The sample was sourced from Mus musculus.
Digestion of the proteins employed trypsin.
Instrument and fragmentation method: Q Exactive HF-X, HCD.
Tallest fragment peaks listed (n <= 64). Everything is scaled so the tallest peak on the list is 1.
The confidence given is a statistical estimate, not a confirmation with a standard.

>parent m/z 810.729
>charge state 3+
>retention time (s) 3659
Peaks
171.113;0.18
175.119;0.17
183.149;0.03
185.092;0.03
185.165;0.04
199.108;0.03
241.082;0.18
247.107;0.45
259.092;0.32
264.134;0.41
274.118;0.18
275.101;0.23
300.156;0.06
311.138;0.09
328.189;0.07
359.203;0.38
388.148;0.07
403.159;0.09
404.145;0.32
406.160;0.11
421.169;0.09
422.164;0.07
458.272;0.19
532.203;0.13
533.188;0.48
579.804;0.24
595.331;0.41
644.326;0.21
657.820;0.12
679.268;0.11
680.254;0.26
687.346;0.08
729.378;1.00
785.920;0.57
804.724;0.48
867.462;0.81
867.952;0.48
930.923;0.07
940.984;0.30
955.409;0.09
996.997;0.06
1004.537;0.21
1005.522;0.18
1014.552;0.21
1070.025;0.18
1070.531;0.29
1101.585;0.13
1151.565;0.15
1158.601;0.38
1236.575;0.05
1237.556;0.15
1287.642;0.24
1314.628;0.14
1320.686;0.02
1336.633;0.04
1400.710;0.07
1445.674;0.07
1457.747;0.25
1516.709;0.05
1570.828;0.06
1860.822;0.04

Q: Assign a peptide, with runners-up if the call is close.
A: QYEEFYIGLEGSFGSKHVSPR - very high, 99%

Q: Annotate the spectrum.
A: 175.12 = y1 | 359.20 = y3 | 458.27 = y4 | 595.33 = y5 | 1014.55 = y9 | 1101.59 = y10 | 1158.60 = y11 | 579.80 = y11^2+ | 1287.64 = y12 | 644.33 = y12^2+ | 1457.75 = y14 | 729.38 = y14^2+ | 1570.83 = y15 | 785.92 = y15^2+ | 940.98 = y17^2+ | 1070.03 = y19^2+ | 1151.57 = y20^2+ | 421.17 = b3 | 997.00 = y18-17^2+ | 274.12 = b2-18 | 275.10 = b2-17 | 403.16 = b3-18 | 404.15 = b3-17 | 532.20 = b4-18 | 533.19 = b4-17 | 679.27 = b5-18 | 680.25 = b5-17 | 264.13 = a2 | 804.72 = parent-18^3+ | 171.11 = IG internal | 185.09 = SP internal | 241.08 = EE-18 internal | 259.09 = EE internal | 300.16 = GLE internal | 311.14 = FY internal | 388.15 = EEF-18 internal | 406.16 = EEF internal | 1070.53 = y19^2+ 13C

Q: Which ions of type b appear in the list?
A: b3.

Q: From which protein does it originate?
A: DNA replication licensing factor MCM3 (Mcm3, P25206), residues 94 to 114.